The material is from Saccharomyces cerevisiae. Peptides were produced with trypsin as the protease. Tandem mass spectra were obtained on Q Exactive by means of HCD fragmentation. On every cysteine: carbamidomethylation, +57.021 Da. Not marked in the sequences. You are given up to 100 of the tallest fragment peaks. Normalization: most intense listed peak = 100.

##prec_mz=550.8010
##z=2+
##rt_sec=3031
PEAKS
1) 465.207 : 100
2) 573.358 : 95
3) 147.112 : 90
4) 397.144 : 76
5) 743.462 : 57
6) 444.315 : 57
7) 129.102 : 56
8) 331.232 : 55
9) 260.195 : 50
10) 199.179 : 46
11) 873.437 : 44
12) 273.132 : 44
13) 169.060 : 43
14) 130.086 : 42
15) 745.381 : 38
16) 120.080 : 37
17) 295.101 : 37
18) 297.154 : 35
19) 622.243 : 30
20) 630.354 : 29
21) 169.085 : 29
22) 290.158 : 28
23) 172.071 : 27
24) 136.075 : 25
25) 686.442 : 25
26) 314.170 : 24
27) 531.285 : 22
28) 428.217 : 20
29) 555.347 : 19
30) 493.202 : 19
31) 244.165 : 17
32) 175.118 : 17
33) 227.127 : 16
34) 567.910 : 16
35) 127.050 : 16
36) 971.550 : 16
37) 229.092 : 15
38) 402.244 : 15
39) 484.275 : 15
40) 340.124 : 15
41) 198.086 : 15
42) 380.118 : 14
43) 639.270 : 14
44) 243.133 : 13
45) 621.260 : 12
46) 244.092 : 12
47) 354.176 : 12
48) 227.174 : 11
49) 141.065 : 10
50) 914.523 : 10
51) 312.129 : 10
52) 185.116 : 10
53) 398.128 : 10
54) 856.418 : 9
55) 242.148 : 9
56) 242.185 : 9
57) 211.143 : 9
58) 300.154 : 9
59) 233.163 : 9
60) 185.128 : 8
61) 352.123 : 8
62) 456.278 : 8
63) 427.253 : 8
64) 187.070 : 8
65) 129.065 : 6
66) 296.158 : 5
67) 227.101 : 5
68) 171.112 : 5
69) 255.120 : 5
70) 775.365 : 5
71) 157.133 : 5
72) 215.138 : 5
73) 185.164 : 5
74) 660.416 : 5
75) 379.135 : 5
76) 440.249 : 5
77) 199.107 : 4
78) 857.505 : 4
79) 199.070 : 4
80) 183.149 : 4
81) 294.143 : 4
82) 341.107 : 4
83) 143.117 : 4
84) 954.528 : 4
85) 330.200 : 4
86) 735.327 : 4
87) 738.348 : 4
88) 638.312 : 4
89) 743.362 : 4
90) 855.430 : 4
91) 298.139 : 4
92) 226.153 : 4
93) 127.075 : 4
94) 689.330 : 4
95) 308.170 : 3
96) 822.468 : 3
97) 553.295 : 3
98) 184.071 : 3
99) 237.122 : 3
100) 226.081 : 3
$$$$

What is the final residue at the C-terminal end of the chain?
Residue: lysine (K).

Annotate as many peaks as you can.
147.112 (y1) | 260.195 (y2) | 331.232 (y3) | 444.315 (y4) | 573.358 (y5) | 686.442 (y6) | 743.462 (y7) | 857.505 (y8) | 914.523 (y9) | 971.550 (y10) | 187.070 (b2) | 244.092 (b3) | 129.102 (y1-H2O) | 130.086 (y1-NH3) | 242.185 (y2-H2O) | 555.347 (y5-H2O) | 954.528 (y10-NH3) | 169.060 (b2-H2O) | 226.081 (b3-H2O) | 340.124 (b4-H2O) | 341.107 (b4-NH3) | 397.144 (b5-H2O) | 398.128 (b5-NH3) | 639.270 (b7-H2O) | 229.092 (GGN internal) | 296.158 (ELA-H2O internal) | 300.154 (GLE internal) | 314.170 (ELA internal) | 427.253 (LELA internal)

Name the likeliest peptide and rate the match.
1) EGGNGLELAIK (very strong)

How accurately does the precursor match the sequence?
The calculated m/z is 550.8009, so the error is +0.1 ppm.

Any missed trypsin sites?
Zero.

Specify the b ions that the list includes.
b2 and b3.

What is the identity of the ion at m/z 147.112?
That's y1 at m/z 147.112, in other words the last residue (K), charge 1+.